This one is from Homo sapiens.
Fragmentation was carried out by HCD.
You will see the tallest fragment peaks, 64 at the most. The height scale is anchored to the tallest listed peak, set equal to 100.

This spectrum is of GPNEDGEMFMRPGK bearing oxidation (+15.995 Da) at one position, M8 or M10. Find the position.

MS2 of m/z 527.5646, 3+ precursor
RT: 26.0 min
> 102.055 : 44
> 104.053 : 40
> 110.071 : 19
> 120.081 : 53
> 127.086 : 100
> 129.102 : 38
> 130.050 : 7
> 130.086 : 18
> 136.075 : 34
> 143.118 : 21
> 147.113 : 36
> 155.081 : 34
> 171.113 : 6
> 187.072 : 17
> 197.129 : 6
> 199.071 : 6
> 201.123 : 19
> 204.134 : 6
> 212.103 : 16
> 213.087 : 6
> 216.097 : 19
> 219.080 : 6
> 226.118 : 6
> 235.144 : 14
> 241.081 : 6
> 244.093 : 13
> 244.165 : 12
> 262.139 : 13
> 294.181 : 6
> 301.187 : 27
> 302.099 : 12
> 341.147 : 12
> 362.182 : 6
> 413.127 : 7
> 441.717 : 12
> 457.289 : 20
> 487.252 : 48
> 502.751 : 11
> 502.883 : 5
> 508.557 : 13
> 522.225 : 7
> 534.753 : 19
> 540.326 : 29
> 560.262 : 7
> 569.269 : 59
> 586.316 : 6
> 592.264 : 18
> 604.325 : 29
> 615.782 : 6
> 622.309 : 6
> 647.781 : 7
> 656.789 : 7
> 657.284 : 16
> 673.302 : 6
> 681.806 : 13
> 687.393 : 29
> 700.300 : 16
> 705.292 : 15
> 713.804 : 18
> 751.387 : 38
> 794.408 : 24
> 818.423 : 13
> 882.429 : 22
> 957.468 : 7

Answer: M10 (GPNEDGEMFM[Oxidation]RPGK). Compatible with y5 at 604.325 and y6 at 751.387: M10. Not compatible: M8.

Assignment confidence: very high
Marked peaks: y1 +K = 147.113; y2 +G = 204.134; y3 +P = 301.187; y4 +R = 457.289; y5 +M[Oxidation] = 604.325; y6 +F = 751.387; y7 +M = 882.429; y7++ = 441.717; y9++ +GE = 534.753; y10++ +D = 592.264; y11++ +E = 656.789; y12++ +N = 713.804; y13+++ +P = 508.557; b2 +GP = 155.081; y1-H2O = 129.102; y1-NH3 = 130.086; y5-CH4SO = 540.326; y6-CH4SO = 687.393; y9-CH4SO++ = 502.751; y10-CH4SO++ = 560.262; y11-H2O++ = 647.781; y12-CH4SO++ = 681.806; y12-NH3++ = 705.292; a2 = 127.086; int. GE = 187.072; int. PN = 212.103; int. NE-CO = 216.097; int. NE = 244.093; int. EDG = 302.099; int. PNE = 341.147; immonium E = 102.055; immonium M = 104.053; immonium F = 120.081